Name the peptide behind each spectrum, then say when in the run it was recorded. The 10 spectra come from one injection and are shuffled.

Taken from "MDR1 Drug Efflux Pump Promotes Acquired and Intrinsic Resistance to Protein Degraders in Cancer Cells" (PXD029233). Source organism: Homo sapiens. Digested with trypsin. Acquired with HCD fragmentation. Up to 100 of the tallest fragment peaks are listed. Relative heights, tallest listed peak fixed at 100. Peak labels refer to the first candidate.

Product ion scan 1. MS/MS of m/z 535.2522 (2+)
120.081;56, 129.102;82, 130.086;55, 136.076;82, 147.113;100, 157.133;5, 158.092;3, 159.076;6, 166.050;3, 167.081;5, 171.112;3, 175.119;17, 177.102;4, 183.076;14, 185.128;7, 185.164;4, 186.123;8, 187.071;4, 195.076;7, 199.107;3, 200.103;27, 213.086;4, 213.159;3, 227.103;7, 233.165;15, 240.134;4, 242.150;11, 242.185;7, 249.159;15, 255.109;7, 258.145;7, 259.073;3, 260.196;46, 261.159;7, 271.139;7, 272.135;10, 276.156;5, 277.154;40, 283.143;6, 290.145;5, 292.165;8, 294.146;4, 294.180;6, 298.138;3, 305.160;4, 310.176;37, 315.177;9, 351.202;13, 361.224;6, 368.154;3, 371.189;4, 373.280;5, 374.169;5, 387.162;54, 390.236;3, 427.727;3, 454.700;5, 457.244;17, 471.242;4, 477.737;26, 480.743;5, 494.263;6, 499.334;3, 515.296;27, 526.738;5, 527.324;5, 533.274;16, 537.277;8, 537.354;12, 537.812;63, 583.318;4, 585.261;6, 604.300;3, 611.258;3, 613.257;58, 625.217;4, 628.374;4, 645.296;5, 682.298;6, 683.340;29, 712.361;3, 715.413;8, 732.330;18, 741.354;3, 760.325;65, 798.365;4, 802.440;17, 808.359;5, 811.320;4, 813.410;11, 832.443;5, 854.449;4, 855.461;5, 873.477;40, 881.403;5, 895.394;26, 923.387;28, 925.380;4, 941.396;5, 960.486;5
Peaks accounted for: 120.081 -> imm(F); 129.102 -> y1-H2O; 130.086 -> y1-NH3; 136.076 -> imm(Y); 147.113 -> y1; 199.107 -> internal PE-CO; 213.086 -> internal DP; 227.103 -> internal PE; 255.109 -> b2-NH3; 272.135 -> b2; 292.165 -> y2-H2O; 310.176 -> y2; 374.169 -> internal PEF; 387.162 -> b3; 457.244 -> y3; 477.737 -> y7²⁺; 526.738 -> p-NH3²⁺; 585.261 -> a5; 613.257 -> b5; 683.340 -> y5; 732.330 -> a6; 760.325 -> b6; 798.365 -> y6; 895.394 -> a7; 923.387 -> b7
Candidate peptides:
1. DRDPEFYK: almost certain, 99%
Recorded at 20.0 min

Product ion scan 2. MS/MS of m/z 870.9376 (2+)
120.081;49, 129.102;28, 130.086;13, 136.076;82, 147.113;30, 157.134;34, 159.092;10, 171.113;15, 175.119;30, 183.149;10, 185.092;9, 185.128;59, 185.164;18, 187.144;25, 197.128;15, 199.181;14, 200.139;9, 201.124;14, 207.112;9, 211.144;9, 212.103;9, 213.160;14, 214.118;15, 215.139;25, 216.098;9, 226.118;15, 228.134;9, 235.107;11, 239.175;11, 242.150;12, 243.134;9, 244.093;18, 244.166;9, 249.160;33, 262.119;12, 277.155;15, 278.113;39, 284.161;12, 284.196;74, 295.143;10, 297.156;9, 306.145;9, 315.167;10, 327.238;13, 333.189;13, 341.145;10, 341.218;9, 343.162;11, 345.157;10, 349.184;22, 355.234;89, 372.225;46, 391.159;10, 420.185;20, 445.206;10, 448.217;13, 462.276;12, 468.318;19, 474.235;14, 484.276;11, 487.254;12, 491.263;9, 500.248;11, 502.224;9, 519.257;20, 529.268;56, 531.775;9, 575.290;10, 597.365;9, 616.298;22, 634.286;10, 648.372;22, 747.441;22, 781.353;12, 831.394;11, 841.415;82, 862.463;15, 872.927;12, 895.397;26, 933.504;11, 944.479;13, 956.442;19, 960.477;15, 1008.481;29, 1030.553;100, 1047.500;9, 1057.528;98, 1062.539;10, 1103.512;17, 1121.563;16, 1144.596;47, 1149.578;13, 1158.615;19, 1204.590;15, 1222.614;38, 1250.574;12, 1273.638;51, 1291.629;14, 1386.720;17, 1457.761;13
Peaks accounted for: 120.081 -> imm(F); 129.102 -> y1-H2O; 130.086 -> y1-NH3; 136.076 -> imm(Y); 147.113 -> y1; 297.156 -> internal NVT-H2O; 306.145 -> b3; 315.167 -> internal NVT; 341.145 -> internal DPQ; 341.218 -> internal LLN; 372.225 -> y3; 420.185 -> b4; 448.217 -> internal AYNV; 487.254 -> y4; 491.263 -> a5; 502.224 -> b5-NH3; 519.257 -> b5; 634.286 -> y5; 781.353 -> y6; 831.394 -> y7-CH4SO; 895.397 -> y7; 944.479 -> y8-CH4SO; 1008.481 -> y8; 1121.563 -> y9; 1158.615 -> y10-CH4SO; 1222.614 -> y10
Candidate peptides:
1. AAYNVTLLNFM[+15.9949]DPQK: almost certain, 99%
Recorded at 140.9 min

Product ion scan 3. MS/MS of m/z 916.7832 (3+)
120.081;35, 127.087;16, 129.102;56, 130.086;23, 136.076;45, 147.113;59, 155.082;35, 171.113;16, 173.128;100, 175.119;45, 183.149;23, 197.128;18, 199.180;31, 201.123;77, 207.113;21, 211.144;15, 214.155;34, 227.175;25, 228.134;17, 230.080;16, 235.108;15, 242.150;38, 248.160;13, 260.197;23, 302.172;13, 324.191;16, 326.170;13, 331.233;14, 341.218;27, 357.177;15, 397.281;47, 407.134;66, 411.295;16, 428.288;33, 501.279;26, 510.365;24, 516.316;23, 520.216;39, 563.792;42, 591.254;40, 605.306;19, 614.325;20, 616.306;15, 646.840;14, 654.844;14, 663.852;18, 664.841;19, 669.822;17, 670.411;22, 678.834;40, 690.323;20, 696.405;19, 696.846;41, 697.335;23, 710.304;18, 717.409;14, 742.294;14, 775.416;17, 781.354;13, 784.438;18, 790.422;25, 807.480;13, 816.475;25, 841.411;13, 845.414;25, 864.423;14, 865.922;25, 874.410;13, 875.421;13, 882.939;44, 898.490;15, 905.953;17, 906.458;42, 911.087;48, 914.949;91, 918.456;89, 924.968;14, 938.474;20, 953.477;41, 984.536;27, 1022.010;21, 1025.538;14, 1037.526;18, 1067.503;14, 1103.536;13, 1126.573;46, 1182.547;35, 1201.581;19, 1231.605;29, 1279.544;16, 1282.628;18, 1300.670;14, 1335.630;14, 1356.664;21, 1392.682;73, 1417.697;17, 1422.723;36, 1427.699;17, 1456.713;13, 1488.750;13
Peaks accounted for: 120.081 -> imm(F); 129.102 -> y1-H2O; 130.086 -> y1-NH3; 136.076 -> imm(Y); 147.113 -> y1; 260.197 -> y2; 326.170 -> internal PID; 516.316 -> y4; 563.792 -> b9²⁺; 605.306 -> b10-H2O²⁺; 669.822 -> b11-H2O²⁺; 678.834 -> b11²⁺; 696.846 -> y11²⁺; 717.409 -> b6; 775.416 -> y6; 816.475 -> b7; 841.411 -> b14²⁺; 938.474 -> y7; 1126.573 -> b9; 1182.547 -> y9; 1356.664 -> b11; 1392.682 -> y11
Candidate peptides:
1. KRGFEVVYM[+15.9949]TEPIDEYC[+57.0215]VQQLK: almost certain, 99%
Recorded at 113.0 min

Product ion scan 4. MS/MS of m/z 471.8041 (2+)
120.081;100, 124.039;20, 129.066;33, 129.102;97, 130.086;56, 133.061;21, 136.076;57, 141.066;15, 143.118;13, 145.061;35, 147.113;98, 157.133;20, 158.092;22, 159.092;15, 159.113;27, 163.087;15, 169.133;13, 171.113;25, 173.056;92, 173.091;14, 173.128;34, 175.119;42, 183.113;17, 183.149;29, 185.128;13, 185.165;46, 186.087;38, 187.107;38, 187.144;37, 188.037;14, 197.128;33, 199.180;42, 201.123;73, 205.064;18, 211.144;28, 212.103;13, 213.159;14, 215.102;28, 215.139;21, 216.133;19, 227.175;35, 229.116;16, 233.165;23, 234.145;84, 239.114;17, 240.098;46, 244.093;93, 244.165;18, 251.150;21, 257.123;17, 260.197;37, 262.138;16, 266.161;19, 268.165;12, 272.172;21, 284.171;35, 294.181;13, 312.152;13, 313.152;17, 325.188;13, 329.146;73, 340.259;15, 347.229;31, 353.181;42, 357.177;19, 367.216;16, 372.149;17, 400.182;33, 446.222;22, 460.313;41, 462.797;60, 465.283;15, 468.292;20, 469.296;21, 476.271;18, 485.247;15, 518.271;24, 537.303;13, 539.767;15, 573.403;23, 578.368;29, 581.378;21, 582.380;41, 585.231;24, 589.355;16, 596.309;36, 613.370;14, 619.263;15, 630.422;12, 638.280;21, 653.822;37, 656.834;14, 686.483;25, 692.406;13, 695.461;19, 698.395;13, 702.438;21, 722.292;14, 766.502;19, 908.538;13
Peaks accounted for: 129.102 -> y1-H2O; 130.086 -> y1-NH3; 147.113 -> y1; 216.133 -> y2-H2O; 234.145 -> y2; 239.114 -> b2-H2O; 240.098 -> b2-NH3; 257.123 -> b2; 340.259 -> internal LLL; 347.229 -> y3; 353.181 -> b3-NH3; 460.313 -> y4; 462.797 -> p-H2O²⁺; 465.283 -> b4-H2O; 573.403 -> y5; 578.368 -> b5-H2O; 686.483 -> y6
Candidate peptides:
1. QQLLLISK: almost certain, 99%
Recorded at 76.0 min

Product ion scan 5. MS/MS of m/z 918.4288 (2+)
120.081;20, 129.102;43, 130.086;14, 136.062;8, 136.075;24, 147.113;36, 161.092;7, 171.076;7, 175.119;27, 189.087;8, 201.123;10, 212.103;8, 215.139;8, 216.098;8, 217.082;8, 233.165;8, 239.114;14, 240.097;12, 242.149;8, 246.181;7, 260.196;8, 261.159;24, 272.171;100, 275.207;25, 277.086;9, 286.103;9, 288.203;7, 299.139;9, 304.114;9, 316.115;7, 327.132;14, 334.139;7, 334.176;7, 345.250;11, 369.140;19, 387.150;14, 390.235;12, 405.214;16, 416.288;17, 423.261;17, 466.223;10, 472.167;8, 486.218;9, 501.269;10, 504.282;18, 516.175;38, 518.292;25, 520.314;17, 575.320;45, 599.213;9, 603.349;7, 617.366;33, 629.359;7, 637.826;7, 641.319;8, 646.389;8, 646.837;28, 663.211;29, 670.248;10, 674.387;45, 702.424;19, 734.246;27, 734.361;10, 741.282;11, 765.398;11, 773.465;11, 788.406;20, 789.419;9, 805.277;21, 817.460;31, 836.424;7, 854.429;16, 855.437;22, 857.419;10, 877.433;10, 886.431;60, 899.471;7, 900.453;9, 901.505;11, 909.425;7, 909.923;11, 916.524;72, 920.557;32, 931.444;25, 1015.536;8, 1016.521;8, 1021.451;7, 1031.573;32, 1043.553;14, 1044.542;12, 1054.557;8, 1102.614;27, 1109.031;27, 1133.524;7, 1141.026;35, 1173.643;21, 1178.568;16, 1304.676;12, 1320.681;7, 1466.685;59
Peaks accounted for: 129.102 -> y1-H2O; 130.086 -> y1-NH3; 147.113 -> y1; 212.103 -> a2; 240.097 -> b2; 275.207 -> y2; 369.140 -> b3; 390.235 -> y3; 501.269 -> y4-NH3; 516.175 -> b4; 518.292 -> y4; 599.213 -> b5-CH4SO; 663.211 -> b5; 670.248 -> b6-CH4SO; 734.246 -> b6; 734.361 -> y13²⁺; 741.282 -> b7-CH4SO; 805.277 -> b7; 886.431 -> p-CH4SO²⁺; 909.425 -> p-H2O²⁺; 909.923 -> p-NH3²⁺; 1031.573 -> y9; 1102.614 -> y10; 1173.643 -> y11; 1320.681 -> y12
Candidate peptides:
1. [-17.0265]-QQEM[+15.9949]M[+15.9949]AALTDAIQDKK: almost certain, 99%
Recorded at 76.9 min

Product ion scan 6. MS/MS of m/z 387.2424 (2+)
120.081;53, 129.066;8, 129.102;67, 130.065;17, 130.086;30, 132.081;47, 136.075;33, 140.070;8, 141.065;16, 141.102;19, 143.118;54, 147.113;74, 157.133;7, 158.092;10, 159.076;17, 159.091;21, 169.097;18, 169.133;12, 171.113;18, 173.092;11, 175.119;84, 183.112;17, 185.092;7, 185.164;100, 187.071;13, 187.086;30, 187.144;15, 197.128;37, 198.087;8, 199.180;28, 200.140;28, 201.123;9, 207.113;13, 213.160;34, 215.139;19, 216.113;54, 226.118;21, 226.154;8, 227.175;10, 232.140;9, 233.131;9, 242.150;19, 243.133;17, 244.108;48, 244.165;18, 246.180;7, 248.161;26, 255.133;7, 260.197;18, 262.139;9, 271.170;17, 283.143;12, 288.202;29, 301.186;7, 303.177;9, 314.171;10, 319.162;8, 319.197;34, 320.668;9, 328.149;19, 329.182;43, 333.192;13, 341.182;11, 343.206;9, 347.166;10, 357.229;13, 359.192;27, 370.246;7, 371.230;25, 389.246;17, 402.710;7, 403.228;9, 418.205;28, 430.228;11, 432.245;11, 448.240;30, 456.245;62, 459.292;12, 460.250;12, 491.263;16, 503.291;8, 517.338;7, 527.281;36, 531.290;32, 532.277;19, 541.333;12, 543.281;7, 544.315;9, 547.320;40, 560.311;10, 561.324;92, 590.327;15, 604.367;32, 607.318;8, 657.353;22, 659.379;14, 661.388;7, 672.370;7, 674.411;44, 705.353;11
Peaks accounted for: 129.102 -> y1-H2O; 130.086 -> y1-NH3; 147.113 -> y1; 185.164 -> a2; 213.160 -> b2; 216.113 -> y4-NH3²⁺; 248.161 -> y2; 301.186 -> y3-H2O; 314.171 -> internal IEA; 319.197 -> y3; 430.228 -> y4-H2O; 448.240 -> y4; 561.324 -> y5; 674.411 -> y6
Candidate peptides:
1. VLIEATK: almost certain, 99%
Recorded at 24.0 min

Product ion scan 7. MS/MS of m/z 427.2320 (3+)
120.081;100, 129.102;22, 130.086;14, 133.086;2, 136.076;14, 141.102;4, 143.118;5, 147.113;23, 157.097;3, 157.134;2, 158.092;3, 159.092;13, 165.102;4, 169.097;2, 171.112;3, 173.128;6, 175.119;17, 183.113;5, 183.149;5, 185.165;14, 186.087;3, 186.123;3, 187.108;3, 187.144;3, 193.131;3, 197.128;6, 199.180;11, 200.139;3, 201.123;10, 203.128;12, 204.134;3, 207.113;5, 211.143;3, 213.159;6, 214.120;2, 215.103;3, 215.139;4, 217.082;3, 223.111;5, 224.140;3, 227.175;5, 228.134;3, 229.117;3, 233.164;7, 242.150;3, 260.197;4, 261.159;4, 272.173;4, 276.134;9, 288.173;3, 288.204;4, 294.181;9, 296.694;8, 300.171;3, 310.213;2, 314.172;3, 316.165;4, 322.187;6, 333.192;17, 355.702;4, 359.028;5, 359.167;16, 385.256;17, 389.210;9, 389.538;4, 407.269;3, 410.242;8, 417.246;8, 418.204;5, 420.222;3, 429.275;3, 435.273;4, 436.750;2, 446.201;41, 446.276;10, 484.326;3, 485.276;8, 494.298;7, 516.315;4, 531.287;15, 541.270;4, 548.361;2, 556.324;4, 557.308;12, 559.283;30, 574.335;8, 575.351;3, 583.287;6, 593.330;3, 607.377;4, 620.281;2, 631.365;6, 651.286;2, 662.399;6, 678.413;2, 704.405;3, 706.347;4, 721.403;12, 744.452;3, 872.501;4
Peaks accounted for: 120.081 -> imm(F); 129.102 -> y1-H2O; 130.086 -> y1-NH3; 147.113 -> y1; 159.092 -> imm(W); 173.128 -> internal SL-CO; 183.113 -> internal SL-H2O; 201.123 -> internal SL; 233.164 -> internal LF-CO; 242.150 -> internal QL; 261.159 -> internal LF; 272.173 -> internal LW-CO; 276.134 -> internal FQ; 300.171 -> internal LW; 316.165 -> y2-NH3; 333.192 -> y2; 359.167 -> b3; 418.204 -> a4; 446.201 -> b4; 446.276 -> y3; 531.287 -> a5; 541.270 -> b5-H2O; 556.324 -> y4-H2O; 557.308 -> y4-NH3; 559.283 -> b5; 574.335 -> y4; 706.347 -> b6; 721.403 -> y5
Candidate peptides:
1. RSDSLFQLWK: almost certain, 99%
Recorded at 112.5 min

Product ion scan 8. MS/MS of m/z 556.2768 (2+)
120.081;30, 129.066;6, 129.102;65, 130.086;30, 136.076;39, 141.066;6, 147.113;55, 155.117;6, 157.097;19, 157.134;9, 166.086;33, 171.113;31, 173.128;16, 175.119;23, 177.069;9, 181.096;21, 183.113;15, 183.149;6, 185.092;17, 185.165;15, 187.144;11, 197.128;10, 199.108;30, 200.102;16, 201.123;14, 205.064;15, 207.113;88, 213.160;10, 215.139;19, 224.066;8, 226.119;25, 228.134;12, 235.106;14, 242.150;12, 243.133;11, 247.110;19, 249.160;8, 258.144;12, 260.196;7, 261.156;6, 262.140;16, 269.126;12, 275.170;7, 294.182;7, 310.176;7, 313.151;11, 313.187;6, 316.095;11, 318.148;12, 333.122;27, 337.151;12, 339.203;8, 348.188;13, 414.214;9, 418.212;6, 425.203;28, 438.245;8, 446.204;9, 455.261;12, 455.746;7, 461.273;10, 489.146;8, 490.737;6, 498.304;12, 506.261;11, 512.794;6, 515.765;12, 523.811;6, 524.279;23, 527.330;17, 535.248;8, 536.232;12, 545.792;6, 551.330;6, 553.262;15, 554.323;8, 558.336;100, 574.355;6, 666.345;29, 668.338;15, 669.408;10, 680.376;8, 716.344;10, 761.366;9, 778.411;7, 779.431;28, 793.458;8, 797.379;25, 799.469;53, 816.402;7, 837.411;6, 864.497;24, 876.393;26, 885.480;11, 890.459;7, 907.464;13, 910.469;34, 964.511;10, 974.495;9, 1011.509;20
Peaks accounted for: 129.102 -> y1-H2O; 130.086 -> y1-NH3; 136.076 -> imm(Y); 141.066 -> b2-CH4SO; 147.113 -> y1; 177.069 -> a2; 205.064 -> b2; 262.140 -> y2; 269.126 -> b3-CH4SO; 316.095 -> b3-NH3; 333.122 -> b3; 418.212 -> a4; 425.203 -> y3; 446.204 -> b4; 524.279 -> p-CH4SO²⁺; 535.248 -> y4-H2O; 536.232 -> y4-NH3; 553.262 -> y4; 666.345 -> y5; 779.431 -> y6; 890.459 -> y7-NH3; 964.511 -> y8
Candidate peptides:
1. M[+15.9949]GQIIQYDK: almost certain, 99%
Recorded at 34.2 min

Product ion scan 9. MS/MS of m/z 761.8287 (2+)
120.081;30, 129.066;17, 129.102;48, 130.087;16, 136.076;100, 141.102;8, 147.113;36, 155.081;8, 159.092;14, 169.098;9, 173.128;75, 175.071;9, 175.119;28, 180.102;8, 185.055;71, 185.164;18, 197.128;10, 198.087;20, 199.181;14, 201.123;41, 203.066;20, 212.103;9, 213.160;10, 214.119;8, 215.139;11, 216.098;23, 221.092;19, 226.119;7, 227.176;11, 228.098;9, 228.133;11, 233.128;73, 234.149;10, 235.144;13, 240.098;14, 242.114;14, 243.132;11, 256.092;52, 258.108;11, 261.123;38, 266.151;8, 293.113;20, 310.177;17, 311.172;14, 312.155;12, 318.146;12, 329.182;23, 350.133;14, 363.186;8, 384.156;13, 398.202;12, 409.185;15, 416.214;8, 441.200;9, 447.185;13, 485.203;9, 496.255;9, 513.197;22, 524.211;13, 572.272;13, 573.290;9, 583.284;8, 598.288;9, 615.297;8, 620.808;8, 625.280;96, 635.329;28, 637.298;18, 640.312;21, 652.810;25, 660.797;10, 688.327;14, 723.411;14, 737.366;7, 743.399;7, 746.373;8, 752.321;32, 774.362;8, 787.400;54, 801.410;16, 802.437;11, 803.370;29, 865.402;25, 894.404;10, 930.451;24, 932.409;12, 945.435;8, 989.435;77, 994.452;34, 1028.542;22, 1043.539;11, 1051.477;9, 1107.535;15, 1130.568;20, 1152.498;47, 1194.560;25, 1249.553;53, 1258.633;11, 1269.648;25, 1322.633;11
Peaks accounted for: 129.102 -> y1-H2O; 130.087 -> y1-NH3; 136.076 -> imm(Y); 147.113 -> y1; 159.092 -> imm(W); 175.071 -> a2; 185.055 -> b2-H2O; 203.066 -> b2; 256.092 -> b3-H2O; 310.177 -> y2; 318.146 -> internal PYG; 350.133 -> internal YGE; 447.185 -> internal PYGE; 496.255 -> y3; 513.197 -> internal YGEY; 583.284 -> y4; 625.280 -> y10²⁺; 640.312 -> y5; 660.797 -> y11²⁺; 803.370 -> y6; 932.409 -> y7; 989.435 -> y8; 1152.498 -> y9; 1249.553 -> y10
Candidate peptides:
1. DSAPYGEYGSWYK: almost certain, 99%
Recorded at 107.6 min

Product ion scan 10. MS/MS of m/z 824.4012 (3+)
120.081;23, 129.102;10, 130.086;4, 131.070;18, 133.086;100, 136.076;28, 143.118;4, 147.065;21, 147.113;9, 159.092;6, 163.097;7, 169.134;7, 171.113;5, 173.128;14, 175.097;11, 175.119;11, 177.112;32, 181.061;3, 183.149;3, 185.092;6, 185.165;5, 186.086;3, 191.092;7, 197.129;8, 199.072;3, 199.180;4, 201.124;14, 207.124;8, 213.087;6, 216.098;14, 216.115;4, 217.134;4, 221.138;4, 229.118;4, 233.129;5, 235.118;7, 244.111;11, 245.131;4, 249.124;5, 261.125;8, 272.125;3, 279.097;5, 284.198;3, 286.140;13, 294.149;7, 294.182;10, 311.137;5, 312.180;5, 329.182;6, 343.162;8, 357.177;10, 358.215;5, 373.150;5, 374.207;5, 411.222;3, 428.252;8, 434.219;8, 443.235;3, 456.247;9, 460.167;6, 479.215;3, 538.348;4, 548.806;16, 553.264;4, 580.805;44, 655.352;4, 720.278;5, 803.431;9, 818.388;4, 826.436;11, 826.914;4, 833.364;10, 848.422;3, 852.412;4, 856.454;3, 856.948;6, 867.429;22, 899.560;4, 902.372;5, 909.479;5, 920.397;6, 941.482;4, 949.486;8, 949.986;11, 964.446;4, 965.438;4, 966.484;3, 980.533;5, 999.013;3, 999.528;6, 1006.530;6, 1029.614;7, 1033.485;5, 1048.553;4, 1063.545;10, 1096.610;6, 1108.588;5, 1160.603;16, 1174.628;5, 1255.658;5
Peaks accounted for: 120.081 -> imm(F); 129.102 -> y1-H2O; 130.086 -> y1-NH3; 136.076 -> imm(Y); 147.113 -> y1; 199.072 -> b2-NH3; 216.098 -> b2; 294.149 -> y2; 294.182 -> internal PPV; 374.207 -> internal PYL; 434.219 -> y7²⁺; 460.167 -> b4; 479.215 -> internal SIYD; 548.806 -> y10-CH4SO²⁺; 580.805 -> y10²⁺; 655.352 -> y5; 720.278 -> b6; 803.431 -> y7-CH4SO; 818.388 -> p-H2O³⁺; 833.364 -> b7; 867.429 -> y7; 920.397 -> b8; 966.484 -> y8; 1033.485 -> b9; 1063.545 -> y9; 1096.610 -> y10-CH4SO; 1160.603 -> y10
Candidate peptides:
1. SQEDPYLSIYDPPVPDFTIM[+15.9949]K: highly likely, 90%
Recorded at 199.6 min